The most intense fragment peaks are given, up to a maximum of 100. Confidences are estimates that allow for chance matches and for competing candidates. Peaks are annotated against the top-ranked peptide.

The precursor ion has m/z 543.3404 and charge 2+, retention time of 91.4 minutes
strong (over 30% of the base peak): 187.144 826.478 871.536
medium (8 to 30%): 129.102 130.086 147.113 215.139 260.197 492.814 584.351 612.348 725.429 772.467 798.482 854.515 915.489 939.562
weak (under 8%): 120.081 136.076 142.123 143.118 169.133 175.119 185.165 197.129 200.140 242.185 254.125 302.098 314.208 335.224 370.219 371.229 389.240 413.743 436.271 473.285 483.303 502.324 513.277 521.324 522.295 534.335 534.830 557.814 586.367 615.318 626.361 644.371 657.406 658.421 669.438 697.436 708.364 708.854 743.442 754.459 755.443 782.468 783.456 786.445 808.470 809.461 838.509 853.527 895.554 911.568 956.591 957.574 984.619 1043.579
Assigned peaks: 129.102 (y1-H2O), 130.086 (y1-NH3), 147.113 (y1), 187.144 (a2), 197.129 (b2-H2O), 215.139 (b2), 242.185 (y2-H2O), 260.197 (y2), 314.208 (b3), 370.219 (int. VNR), 371.229 (y3-H2O), 389.240 (y3), 413.743 (b7^2), 436.271 (y7^2), 483.303 (int. LVNR), 492.814 (y8^2), 502.324 (y4), 513.277 (int. NRIE), 534.335 (parent-H2O^2), 534.830 (parent-NH3^2), 584.351 (b5), 658.421 (y5), 669.438 (a6), 697.436 (b6), 754.459 (y6-H2O), 755.443 (y6-NH3), 772.467 (y6), 798.482 (a7), 808.470 (b7-H2O), 826.478 (b7), 853.527 (y7-H2O), 854.515 (y7-NH3), 871.536 (y7), 911.568 (a8), 939.562 (b8), 984.619 (y8)
Proposed peptide: TLVNRIELK [0.90]
Modified residues: none
Chemical formula: C48H88N14O14
Calculated monoisotopic mass: 1084.6604 Da
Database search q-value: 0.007
Protein match: Green fluorescent protein (GFP, P42212)
Organism: Aequorea victoria
Termini: one end was not made by the enzyme
Stretches of unproven order: none

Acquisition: The biological material was derived from Streptococcus pneumoniae D39. Sample conditions: strain: D39; material: cell lysate; medium: C+Y medium; time: exponential phase (OD600 0.2); extract: GFP-Trap pull-down. Protein digestion was performed with trypsin. Data were collected on Orbitrap Exploris 480.